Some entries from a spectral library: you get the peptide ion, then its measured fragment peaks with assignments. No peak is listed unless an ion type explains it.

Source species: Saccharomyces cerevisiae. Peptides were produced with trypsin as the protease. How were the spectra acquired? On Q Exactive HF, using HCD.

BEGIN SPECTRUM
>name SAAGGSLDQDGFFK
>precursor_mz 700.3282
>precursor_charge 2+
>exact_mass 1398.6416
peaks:
101.071 9.22 immonium Q, 120.081 42.40 immonium F, 129.066 13.45 AG internal
129.102 30.32 y(1)-18, 130.087 12.95 y(1)-17, 131.082 64.69 a(2)
147.113 27.13 y(1), 159.077 100.00 b(2), 173.128 9.19 SL-28 internal
186.087 7.79 AGG internal, 201.123 11.86 SL internal, 202.082 7.71 GGS internal
212.103 7.63 b(3)-18, 229.118 11.84 LD internal, 230.114 17.65 b(3)
244.092 5.61 DQ internal, 273.119 9.51 AGGS internal, 294.181 26.43 y(2)
498.271 31.14 y(4), 613.301 15.46 y(5), 741.356 16.27 y(6)
856.385 40.26 y(7), 969.465 18.44 y(8), 1056.507 15.65 y(9)
1113.521 13.74 y(10), 1170.542 26.58 y(11), 1241.581 10.23 y(12)
END SPECTRUM
Certainty: 99%

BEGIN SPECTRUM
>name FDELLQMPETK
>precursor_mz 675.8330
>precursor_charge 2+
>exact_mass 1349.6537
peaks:
120.081 69.87 immonium F, 129.103 18.91 y(1)-18, 130.087 9.78 y(1)-17
147.113 16.77 y(1), 215.139 9.84 EL-28 internal, 227.102 18.77 PE internal
235.108 27.39 a(2), 242.148 9.86 LQ internal, 243.136 8.65 EL internal
245.076 15.69 DE internal, 248.161 28.05 y(2), 263.103 60.40 b(2)
328.152 10.19 PET internal, 358.161 16.65 DEL internal, 392.145 58.59 b(3)
456.246 8.95 y(4)-18, 474.257 100.00 y(4), 505.228 16.14 b(4)
587.284 8.14 y(5)-18, 605.297 44.41 y(5), 715.348 16.60 y(6)-18
716.331 26.73 y(6)-17, 733.353 30.91 y(6), 846.439 58.15 y(7)
959.523 21.75 y(8), 1088.565 14.97 y(9), 1203.596 10.06 y(10)
END SPECTRUM
Certainty: 99%

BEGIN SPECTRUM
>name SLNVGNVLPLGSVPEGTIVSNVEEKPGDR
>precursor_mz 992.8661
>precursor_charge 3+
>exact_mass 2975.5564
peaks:
173.129 17.13 a(2), 175.119 15.72 y(1), 201.124 16.63 b(2)
227.102 15.44 PE internal, 268.165 10.49 PLG internal, 271.141 16.86 NVG internal
315.167 23.24 b(3), 337.188 10.18 EKP-18 internal, 355.198 10.30 EKP internal
444.221 28.39 y(4), 554.304 9.25 y(5)-18, 568.274 15.44 b(6)-17
572.317 9.06 y(5), 666.353 11.32 b(7)-18, 667.345 17.91 b(7)-17
683.351 13.38 y(6)-18, 684.367 21.80 b(7), 780.425 12.57 b(8)-17
806.410 18.47 y(15)-18^2, 863.935 41.48 y(16)^2, 913.474 8.73 y(17)^2
985.501 14.22 y(19)^2, 1081.557 8.87 y(21)-18^2, 1090.566 100.00 y(21)^2
1147.109 42.70 y(22)^2, 1282.172 11.29 y(25)^2, 1500.763 9.55 y(14)
1611.812 17.80 y(15)-18, 1726.864 69.63 y(16)
END SPECTRUM
Certainty: 90%

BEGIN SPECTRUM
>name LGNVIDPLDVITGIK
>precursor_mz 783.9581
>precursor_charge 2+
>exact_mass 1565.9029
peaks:
129.103 7.14 y(1)-18, 130.086 4.36 y(1)-17, 143.118 4.33 a(2)
147.113 7.52 y(1), 171.113 11.52 b(2), 172.071 5.96 GN internal
183.150 7.14 PL-28 internal, 186.124 15.64 NV-28 internal, 211.145 7.96 PL internal
214.119 9.12 NV internal, 257.161 3.28 a(3), 271.141 13.98 GNV internal
285.156 69.04 b(3), 317.219 4.60 y(3), 326.171 7.60 IDP internal
356.230 48.46 a(4), 367.198 7.07 b(4)-17, 384.224 35.79 b(4)
418.266 19.67 y(4), 425.240 7.33 VIDP internal, 441.198 5.48 DPLD internal
469.315 7.67 a(5), 478.297 3.85 y(9)^2, 480.286 5.19 b(5)-17
497.309 5.29 b(5), 531.351 12.57 y(5), 538.325 4.99 PLDVI internal
612.334 3.68 b(6), 630.419 11.03 y(6), 745.448 7.20 y(7)
955.583 100.00 y(9), 1070.610 71.83 y(10), 1183.694 62.21 y(11)
1282.771 5.76 y(12)
END SPECTRUM
Certainty: 99%

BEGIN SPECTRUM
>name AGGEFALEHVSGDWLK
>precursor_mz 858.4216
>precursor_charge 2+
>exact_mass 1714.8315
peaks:
110.072 17.40 immonium H, 120.081 28.95 immonium F, 129.102 39.20 y(1)-18
130.086 38.09 y(1)-17, 147.113 58.00 y(1), 159.092 41.29 immonium W
186.087 15.78 b(3), 187.072 17.04 GE internal, 244.094 15.18 GGE internal
260.197 28.89 y(2), 287.135 13.85 a(4), 315.130 35.62 b(4)
334.138 14.04 GEF internal, 434.205 20.78 a(5), 446.276 44.95 y(3)
462.198 30.47 b(5), 471.249 10.08 y(8)^2, 505.239 14.45 a(6)
515.226 12.31 b(6)-18, 533.236 31.20 b(6), 618.327 29.92 y(5)
627.829 14.01 y(11)^2, 646.323 15.83 b(7), 701.363 29.44 y(12)^2
705.357 78.78 y(6), 775.363 12.73 b(8), 804.427 52.60 y(7)
822.904 11.51 y(15)^2, 849.422 18.80 parent-18^2, 884.430 15.46 a(9)
912.423 43.98 b(9), 941.487 100.00 y(8), 1011.492 44.00 b(10)
1052.512 23.97 y(9)-18, 1070.528 85.19 y(9), 1098.520 14.60 b(11)
1183.614 81.28 y(10), 1254.650 62.34 y(11), 1270.574 68.75 b(13)
1401.716 26.60 y(12), 1428.650 14.62 a(14), 1456.650 35.62 b(14)
1569.731 24.82 b(15)
END SPECTRUM
Certainty: 99%